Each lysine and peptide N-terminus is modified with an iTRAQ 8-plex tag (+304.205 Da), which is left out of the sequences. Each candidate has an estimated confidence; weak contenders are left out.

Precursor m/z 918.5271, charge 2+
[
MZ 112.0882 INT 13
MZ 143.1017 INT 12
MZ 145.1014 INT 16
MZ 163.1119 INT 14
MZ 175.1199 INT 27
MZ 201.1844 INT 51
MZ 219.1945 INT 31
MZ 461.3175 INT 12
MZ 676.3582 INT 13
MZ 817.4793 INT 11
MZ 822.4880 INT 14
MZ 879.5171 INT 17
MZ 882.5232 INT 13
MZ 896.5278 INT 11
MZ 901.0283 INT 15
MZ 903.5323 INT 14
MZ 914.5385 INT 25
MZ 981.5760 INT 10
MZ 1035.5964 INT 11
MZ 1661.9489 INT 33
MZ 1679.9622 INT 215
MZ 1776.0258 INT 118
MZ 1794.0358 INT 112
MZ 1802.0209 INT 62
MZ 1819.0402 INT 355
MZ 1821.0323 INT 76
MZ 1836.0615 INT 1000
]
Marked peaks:
- y1 +R, 175.12
- b1 +R, 461.32
- b13, 1661.95
- p, 1836.06
- immonium R-NH3, 112.09
Call: RSPTLGASNRAFVR - 60%
Measured neutral mass: 1835.040 Da

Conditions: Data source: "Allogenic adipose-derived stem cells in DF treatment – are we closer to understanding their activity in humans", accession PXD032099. Species of origin: Homo sapiens. The proteins underwent trypsin digestion. What were the spectra measured on? Q Exactive. Where isotope peaks gave a fragment's charge, it was converted to its singly charged m/z.